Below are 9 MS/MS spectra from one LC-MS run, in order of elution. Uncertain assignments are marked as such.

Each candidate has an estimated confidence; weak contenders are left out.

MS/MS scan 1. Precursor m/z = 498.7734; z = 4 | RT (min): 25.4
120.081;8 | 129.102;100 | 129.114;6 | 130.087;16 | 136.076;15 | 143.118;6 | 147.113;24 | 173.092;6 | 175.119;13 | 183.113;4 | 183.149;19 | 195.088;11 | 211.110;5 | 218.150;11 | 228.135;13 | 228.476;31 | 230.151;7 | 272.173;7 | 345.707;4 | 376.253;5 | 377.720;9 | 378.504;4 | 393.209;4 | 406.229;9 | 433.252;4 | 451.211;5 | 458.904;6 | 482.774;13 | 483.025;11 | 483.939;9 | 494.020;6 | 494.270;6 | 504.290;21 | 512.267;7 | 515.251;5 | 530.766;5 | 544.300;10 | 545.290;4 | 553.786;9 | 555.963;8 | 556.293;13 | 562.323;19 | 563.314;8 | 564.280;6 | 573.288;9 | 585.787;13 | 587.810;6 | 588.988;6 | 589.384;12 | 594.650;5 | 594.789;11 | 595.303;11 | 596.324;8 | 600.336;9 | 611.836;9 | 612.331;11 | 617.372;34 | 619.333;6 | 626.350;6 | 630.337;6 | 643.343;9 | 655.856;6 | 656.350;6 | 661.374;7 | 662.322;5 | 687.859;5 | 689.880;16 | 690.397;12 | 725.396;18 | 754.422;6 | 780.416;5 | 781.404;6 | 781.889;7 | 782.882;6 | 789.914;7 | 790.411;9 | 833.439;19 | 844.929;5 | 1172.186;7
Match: VQVSEAGVHRPHVGGIHGR, 99%
Calculated mass: 1991.0562 Da; Matched intensity: 21%
Ions assigned: 129.114: R immonium; 175.119: y1; 211.110: b2-NH3; 228.135: b2; 483.939: y14+++; 494.270: parent-H2O++++; 555.963: y16+++; 556.293: y16+++ M+1; 588.988: y17+++; 596.324: y6; 611.836: y11++; 661.374: y12++; 689.880: y13++; 725.396: y14++; 781.404: y15-NH3++; 789.914: y15++; 790.411: y15++ M+1; 833.439: y16++

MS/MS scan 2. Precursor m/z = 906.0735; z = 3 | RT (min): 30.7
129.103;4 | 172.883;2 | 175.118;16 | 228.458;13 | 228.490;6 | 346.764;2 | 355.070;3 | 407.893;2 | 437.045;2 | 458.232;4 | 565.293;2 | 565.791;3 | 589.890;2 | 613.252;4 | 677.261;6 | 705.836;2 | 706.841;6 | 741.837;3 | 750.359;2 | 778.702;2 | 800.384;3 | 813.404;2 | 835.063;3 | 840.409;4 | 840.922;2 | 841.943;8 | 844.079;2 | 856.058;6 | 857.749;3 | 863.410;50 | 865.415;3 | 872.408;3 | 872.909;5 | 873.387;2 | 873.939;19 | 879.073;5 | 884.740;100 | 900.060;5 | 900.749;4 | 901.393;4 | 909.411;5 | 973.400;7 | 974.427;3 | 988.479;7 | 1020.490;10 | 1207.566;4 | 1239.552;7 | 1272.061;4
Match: (+42.01)-M(+15.99)ESRDPAQPM(+15.99)SPGEATQSGARPADR, 90%
Calculated mass: 2715.1977 Da; Matched intensity: 64%
Ions assigned: 175.118: y1; 458.232: y4; 565.293: y11++; 613.252: b5-CH4SO; 677.261: b5; 706.841: y14++; 741.837: y15-NH3++; 750.359: y15++; 840.409: y17-CH4SO++; 863.410: y17-H2O++; 872.408: y17++; 872.909: y17++ M+1; 884.740: parent-CH4SO+++; 900.060: parent-H2O+++; 973.400: b8; 988.479: y20-CH4SO++; 1020.490: y20++

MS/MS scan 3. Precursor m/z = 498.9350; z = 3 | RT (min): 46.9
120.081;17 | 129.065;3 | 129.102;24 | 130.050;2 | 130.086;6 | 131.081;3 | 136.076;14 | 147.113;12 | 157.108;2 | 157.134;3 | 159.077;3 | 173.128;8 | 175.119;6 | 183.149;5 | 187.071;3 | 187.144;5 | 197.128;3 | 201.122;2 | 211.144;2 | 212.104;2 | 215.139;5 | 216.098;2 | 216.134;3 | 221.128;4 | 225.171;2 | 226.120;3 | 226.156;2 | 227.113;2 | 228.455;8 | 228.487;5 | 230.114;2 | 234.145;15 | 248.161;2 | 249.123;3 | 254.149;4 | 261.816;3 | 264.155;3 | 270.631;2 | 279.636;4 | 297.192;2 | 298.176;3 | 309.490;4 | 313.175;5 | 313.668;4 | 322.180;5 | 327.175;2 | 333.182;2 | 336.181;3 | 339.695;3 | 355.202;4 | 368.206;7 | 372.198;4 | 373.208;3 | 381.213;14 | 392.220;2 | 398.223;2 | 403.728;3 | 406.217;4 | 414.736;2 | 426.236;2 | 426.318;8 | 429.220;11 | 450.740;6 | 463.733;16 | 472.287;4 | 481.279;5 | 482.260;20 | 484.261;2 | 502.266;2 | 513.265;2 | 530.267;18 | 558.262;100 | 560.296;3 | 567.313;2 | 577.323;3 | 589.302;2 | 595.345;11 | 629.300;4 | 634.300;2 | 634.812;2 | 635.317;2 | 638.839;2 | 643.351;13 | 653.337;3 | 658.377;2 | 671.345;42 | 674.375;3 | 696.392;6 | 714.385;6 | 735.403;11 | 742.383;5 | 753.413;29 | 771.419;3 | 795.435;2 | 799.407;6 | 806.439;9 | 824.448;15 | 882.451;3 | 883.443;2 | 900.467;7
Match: SRGAGELAGTLTFSK, 99%
Calculated mass: 1493.7838 Da; Matched intensity: 70%
Ions assigned: 120.081: F immonium; 129.065: internal GA; 129.102: y1-H2O; 130.086: y1-NH3; 131.081: internal GT-CO; 147.113: y1; 159.077: internal GT; 187.071: internal GE; 187.144: internal TL-CO; 197.128: internal TL-H2O; 212.104: internal AGT-H2O; 215.139: internal TL; 216.134: y2-H2O; 221.128: internal TF-CO; 227.113: b2-NH3; 230.114: internal AGT; 234.145: y2; 249.123: internal TF; 270.631: b6-H2O++; 279.636: b6++; 298.176: y5++; 327.175: b7-H2O++; 336.181: b7++; 339.695: y6-H2O++; 368.206: y7-H2O++; 372.198: b4; 373.208: internal GTLT; 381.213: y3; 403.728: y8-H2O++; 429.220: b5; 482.260: y4; 530.267: a6; 558.262: b6; 589.302: y12-NH3++; 595.345: y5; 643.351: a7; 653.337: b7-H2O; 671.345: b7; 696.392: y6; 714.385: a8; 735.403: y7-H2O; 742.383: b8; 753.413: y7; 799.407: b9; 806.439: y8-H2O; 824.448: y8

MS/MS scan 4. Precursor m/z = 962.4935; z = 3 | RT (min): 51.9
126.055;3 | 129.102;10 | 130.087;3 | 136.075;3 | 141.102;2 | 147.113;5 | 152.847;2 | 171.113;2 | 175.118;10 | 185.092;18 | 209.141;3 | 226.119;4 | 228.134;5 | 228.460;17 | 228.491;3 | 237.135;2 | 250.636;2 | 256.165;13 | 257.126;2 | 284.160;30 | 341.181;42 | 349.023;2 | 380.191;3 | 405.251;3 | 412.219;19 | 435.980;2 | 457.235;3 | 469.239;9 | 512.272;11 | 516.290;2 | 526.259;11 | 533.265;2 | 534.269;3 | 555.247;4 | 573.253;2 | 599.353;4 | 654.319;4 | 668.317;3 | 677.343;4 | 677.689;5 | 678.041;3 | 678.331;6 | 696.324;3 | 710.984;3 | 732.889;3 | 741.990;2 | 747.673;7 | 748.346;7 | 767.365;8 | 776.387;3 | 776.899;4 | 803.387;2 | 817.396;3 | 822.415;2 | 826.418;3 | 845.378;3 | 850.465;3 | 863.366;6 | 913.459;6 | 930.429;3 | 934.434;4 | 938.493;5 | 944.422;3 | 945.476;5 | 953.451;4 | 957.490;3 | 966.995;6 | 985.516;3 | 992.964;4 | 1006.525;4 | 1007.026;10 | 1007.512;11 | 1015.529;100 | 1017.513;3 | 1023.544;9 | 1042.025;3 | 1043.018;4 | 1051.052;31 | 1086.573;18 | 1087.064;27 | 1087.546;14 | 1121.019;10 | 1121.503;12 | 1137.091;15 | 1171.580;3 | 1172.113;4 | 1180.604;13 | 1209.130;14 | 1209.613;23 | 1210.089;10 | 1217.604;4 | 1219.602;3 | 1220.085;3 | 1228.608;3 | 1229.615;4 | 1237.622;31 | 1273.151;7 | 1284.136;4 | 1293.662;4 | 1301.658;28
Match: (+42.01)-AAVGAGGSTAAPGPGAVSAGALEPGTASAAHRR, 90%
Calculated mass: 2884.4540 Da; Matched intensity: 59%
Ions assigned: 171.113: internal AV; 175.118: y1; 185.092: b2; 226.119: internal APG; 228.134: internal AVG; 256.165: a3; 284.160: b3; 341.181: b4; 380.191: internal PGPGA; 412.219: b5; 469.239: b6; 512.272: y10++; 526.259: b7; 696.324: b9-H2O; 732.889: y15++; 767.365: b10-H2O; 938.493: y20++; 966.995: y21++; 1006.525: y10-NH3; 1007.026: y22-NH3++; 1015.529: y22++; 1023.544: y10; 1051.052: y23++; 1086.573: y24++; 1137.091: y25++; 1180.604: y26++; 1209.130: y27++; 1217.604: b16-H2O; 1228.608: y28-H2O++; 1237.622: y28++; 1273.151: y29++; 1301.658: y30++

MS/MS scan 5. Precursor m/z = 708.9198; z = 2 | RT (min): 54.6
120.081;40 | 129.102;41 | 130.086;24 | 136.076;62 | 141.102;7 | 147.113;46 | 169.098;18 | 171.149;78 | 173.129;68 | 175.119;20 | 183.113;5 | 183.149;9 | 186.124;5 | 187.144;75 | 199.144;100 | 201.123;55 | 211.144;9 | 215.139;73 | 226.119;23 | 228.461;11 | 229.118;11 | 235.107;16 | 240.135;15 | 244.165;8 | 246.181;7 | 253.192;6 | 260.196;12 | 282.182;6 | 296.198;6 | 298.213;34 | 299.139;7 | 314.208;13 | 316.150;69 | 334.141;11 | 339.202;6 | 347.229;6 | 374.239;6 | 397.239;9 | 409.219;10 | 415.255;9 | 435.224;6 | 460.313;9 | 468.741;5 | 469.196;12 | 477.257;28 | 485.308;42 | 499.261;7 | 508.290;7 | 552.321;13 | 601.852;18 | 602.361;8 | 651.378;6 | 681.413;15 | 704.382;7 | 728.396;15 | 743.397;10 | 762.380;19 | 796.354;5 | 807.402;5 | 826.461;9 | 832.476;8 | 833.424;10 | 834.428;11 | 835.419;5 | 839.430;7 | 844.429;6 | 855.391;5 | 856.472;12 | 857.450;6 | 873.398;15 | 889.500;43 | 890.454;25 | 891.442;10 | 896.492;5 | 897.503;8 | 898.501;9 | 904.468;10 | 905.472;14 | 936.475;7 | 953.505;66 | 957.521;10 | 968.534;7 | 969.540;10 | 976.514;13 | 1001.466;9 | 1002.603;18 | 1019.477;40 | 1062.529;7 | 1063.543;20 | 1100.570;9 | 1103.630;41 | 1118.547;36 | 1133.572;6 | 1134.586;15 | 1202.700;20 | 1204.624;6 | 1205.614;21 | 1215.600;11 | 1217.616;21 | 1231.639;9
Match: TLVTLGKEDLSIK, 99%
Calculated mass: 1415.8235 Da; Matched intensity: 29%
Ions assigned: 129.102: y1-H2O; 130.086: y1-NH3; 147.113: y1; 187.144: a2; 215.139: b2; 260.196: y2; 296.198: b3-H2O; 314.208: b3; 316.150: internal DLS; 347.229: y3; 415.255: b4; 460.313: y4; 552.321: y10++; 601.852: y11++; 704.382: y6; 832.476: y7; 889.500: y8; 957.521: b9; 1103.630: y10; 1202.700: y11
Further peaks fit a co-eluting peptide: IPAASAAAMNLASAR (2+, m/z 707.88): 175.119: y1; 211.144: b2; 282.182: b3; 833.424: y8; 904.468: y9; 1062.529: y11; 1133.572: y12

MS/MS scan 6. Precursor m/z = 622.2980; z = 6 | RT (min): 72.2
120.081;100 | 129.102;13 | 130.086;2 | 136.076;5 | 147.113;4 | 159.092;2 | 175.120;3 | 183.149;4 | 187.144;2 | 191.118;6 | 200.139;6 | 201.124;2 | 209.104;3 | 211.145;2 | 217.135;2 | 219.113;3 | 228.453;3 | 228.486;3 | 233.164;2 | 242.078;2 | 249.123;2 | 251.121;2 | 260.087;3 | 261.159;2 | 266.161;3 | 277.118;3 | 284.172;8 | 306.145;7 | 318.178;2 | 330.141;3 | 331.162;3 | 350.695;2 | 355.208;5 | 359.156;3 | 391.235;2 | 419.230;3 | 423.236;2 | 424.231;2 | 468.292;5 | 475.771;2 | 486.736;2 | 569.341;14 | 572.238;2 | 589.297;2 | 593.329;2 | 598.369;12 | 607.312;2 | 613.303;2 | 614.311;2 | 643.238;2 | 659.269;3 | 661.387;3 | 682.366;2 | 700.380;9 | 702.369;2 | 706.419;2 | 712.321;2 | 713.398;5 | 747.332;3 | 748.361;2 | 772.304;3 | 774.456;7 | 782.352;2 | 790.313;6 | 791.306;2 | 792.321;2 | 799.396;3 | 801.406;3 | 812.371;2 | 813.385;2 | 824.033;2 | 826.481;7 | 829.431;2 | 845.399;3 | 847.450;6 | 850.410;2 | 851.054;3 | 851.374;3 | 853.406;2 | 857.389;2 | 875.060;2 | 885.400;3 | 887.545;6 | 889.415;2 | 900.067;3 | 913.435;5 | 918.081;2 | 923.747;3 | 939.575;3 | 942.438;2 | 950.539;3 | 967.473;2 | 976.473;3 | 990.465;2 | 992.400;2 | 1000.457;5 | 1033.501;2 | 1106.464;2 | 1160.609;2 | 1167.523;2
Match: FADTHSMPLFETSAKNPNDNDHVEAIFMTLAHK, 99%
Calculated mass: 3727.7399 Da; Matched intensity: 61%
Ions assigned: 120.081: F immonium; 129.102: y1-H2O; 130.086: y1-NH3; 147.113: y1; 183.149: internal PL-CO; 191.118: a2; 200.139: internal AK; 209.104: internal AH; 211.145: internal PL; 219.113: b2; 233.164: internal LF-CO; 249.123: internal FE-CO; 261.159: internal LF; 266.161: y2-H2O; 277.118: internal FE; 284.172: y2; 306.145: a3; 330.141: b6++; 350.695: y6++; 355.208: y3; 423.236: internal TLAH; 424.231: y7++; 468.292: y4; 569.341: y5; 682.366: y6-H2O; 700.380: y6; 772.304: b7-H2O; 790.313: b7; 824.033: b22+++; 829.431: y7-H2O; 847.450: y7; 889.415: b16++; 900.067: b24+++; 923.747: b25+++; 967.473: y17-H2O++; 976.473: y17++; 1000.457: b9; 1033.501: y18++; 1160.609: y10

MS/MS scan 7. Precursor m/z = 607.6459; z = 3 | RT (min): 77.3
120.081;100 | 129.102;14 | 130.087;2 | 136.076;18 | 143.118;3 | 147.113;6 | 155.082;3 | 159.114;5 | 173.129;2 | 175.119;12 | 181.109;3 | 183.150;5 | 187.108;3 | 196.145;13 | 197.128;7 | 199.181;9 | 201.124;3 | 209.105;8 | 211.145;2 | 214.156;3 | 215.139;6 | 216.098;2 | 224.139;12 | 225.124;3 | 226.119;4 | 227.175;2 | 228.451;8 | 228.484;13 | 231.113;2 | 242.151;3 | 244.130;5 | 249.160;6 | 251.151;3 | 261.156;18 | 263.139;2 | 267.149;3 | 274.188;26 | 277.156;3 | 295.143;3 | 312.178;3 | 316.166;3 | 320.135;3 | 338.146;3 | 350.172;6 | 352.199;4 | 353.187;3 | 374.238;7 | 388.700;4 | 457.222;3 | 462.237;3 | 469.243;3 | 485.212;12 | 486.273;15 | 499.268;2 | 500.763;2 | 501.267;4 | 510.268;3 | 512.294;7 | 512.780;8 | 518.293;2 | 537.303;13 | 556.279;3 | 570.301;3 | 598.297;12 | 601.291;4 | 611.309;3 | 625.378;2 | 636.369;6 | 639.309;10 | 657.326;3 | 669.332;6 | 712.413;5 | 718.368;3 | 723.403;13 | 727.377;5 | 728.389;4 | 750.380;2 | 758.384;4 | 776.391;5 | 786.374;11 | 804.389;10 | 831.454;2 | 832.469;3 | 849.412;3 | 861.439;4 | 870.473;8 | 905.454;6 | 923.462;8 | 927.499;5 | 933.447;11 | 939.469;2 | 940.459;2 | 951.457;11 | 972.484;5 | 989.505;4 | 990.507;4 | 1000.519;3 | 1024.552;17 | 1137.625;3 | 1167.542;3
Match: ELEREFFFSVYINK, 99%
Calculated mass: 1819.9145 Da; Matched intensity: 49%
Ions assigned: 120.081: F immonium; 129.102: y1-H2O; 130.087: y1-NH3; 136.076: Y immonium; 147.113: y1; 159.114: internal SV-CO; 187.108: internal SV; 215.139: a2; 225.124: b2-H2O; 244.130: y2-NH3; 249.160: internal YI-CO; 261.156: y2; 263.139: internal VY; 267.149: internal FF-CO; 277.156: internal YI; 295.143: internal FF; 350.172: internal SVY; 374.238: y3; 500.763: y8-NH3++; 510.268: b4-H2O; 537.303: y4; 636.369: y5; 639.309: b5-H2O; 657.326: b5; 723.403: y6; 776.391: a6; 786.374: b6-H2O; 804.389: b6; 870.473: y7; 923.462: a7; 933.447: b7-H2O; 951.457: b7; 1000.519: y8-NH3; 1167.542: b9-H2O

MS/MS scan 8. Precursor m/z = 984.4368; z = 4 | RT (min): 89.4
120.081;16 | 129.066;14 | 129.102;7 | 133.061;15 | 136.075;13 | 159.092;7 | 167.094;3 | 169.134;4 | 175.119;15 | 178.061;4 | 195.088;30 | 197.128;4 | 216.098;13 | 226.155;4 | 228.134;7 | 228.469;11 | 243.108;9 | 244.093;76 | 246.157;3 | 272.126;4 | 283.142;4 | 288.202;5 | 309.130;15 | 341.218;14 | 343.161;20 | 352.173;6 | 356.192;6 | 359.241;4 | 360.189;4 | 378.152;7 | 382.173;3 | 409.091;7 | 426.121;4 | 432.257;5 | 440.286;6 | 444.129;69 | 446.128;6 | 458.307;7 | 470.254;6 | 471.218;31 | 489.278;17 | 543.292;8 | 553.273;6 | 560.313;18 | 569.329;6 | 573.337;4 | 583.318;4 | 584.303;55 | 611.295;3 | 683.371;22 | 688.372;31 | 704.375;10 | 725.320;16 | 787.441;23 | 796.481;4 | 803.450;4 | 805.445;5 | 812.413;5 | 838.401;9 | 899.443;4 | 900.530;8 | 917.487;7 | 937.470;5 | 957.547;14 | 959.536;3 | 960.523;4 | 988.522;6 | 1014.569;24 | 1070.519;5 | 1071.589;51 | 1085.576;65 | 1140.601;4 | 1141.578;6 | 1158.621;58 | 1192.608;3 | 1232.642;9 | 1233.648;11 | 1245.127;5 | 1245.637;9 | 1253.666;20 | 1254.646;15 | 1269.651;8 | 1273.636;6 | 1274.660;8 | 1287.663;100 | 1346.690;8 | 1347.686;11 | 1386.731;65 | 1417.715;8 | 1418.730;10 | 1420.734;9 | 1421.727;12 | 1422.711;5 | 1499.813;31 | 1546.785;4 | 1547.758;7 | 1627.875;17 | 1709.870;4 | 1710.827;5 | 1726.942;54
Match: GSWEQDFGHPVSQESSWSQEYSFGPSAVLGDFGSSR, 60%
Ions assigned: 120.081: F immonium; 136.075: Y immonium; 159.092: W immonium; 175.119: y1; 553.273: y5; 725.320: y7; 838.401: y8; 937.470: y9; 1192.608: y12

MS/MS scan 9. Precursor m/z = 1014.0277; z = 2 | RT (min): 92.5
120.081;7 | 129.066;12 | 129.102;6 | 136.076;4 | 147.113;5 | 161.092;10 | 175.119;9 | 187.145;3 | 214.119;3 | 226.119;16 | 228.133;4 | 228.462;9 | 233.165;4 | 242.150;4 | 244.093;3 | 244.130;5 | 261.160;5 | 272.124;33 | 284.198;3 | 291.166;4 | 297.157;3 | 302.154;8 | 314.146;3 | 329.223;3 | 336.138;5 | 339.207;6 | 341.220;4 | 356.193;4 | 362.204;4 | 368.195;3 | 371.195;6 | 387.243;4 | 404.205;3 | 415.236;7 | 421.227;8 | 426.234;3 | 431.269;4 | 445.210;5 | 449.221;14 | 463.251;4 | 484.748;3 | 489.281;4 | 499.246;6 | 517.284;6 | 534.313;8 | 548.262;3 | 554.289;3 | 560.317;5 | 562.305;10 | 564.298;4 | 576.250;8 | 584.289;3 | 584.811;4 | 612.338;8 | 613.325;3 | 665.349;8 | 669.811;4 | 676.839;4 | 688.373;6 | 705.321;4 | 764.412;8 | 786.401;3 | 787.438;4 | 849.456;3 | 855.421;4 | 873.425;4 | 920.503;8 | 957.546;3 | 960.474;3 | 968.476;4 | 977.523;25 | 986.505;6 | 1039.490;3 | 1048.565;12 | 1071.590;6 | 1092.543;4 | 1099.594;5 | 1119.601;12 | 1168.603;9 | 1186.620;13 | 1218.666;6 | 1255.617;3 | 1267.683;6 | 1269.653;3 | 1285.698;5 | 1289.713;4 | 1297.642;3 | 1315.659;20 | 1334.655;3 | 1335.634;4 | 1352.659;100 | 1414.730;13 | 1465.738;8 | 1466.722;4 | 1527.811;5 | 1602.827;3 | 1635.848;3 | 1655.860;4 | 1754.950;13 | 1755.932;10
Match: IFMGLIPYDQSGFVNGIR, 99%
Calculated mass: 2026.0346 Da; Matched intensity: 36%
Ions assigned: 120.081: F immonium; 136.076: Y immonium; 175.119: y1; 233.165: a2; 261.160: b2; 284.198: internal GLI; 302.154: internal MGL; 336.138: internal FMG; 415.236: internal MGLI; 421.227: a4; 449.221: b4; 534.313: a5; 562.305: b5; 676.839: y12++; 688.373: y6-NH3; 849.456: y8; 977.523: y9; 1092.543: y10; 1255.617: y11; 1334.655: y12-H2O; 1335.634: y12-NH3; 1352.659: y12; 1465.738: y13; 1635.848: y15

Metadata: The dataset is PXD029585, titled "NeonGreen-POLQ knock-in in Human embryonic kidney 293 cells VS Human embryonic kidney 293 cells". The analysed material came from Homo sapiens. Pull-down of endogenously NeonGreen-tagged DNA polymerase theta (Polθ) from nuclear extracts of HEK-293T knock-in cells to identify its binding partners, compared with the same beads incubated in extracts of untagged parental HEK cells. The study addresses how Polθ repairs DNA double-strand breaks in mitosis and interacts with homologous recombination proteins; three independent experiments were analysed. Experimental condition: strain: HEK-293T; material: nuclear extract; extract: mNeonGreen-Trap immunoprecipitation. Proteins were cut into peptides with trypsin. Fragmentation: HCD; instrument: Orbitrap Exploris 480.